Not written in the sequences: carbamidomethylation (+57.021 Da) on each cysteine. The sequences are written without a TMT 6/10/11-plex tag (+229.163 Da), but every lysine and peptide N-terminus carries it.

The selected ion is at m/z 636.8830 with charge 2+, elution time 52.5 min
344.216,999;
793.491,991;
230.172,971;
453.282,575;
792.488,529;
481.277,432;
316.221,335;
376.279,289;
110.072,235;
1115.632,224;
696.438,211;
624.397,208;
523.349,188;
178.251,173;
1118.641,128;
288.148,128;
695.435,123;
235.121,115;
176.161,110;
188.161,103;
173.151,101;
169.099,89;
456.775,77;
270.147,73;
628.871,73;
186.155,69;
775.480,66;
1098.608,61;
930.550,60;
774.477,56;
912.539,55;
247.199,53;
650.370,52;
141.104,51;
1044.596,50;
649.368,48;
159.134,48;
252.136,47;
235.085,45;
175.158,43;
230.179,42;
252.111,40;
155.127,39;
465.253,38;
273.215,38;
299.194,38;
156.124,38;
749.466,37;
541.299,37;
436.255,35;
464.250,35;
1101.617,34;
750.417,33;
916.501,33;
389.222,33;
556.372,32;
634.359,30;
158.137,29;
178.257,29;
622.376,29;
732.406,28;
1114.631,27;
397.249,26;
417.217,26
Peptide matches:
1. NHPATFK	very strong, 99%
Modifications: only the fixed ones
Molecular formula: C53[13C]8H95N13[15N]2O14
Precursor mass error: +9.6 ppm
Share of listed intensity explained: 60%
Backbone bonds with an ion: 6 of 6
Species: Desulfitobacterium hafniense
Peak assignments:
- y1 +K, 376.279
- y2 +F, 523.349
- y3 +T, 624.397
- y4 +A, 695.435
- y5 +P, 792.488
- b1 +N, 344.216
- b2 +H, 481.277
- b4 +PA, 649.368
- b5 +T, 750.417
- y5-18, 774.477
- b2-17, 464.250
- b5-18, 732.406
- a1, 316.221
- a2, 453.282
- internal PA-28, 141.104
- internal PA, 169.099
- internal HP, 235.121
- internal PAT-18, 252.136
- internal PAT, 270.147
- internal PATF, 417.217
- Imm-H, 110.072
- cleaved tag, 230.172

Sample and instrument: Sample organism: Desulfitobacterium hafniense DCB-2. The sample: strain: DCB-2; material: cells; extract: OFF-Gel peptide fraction; fraction: 12. Protein digestion was performed with trypsin. Spectra were acquired by HCD fragmentation; the instrument was Orbitrap Fusion Lumos.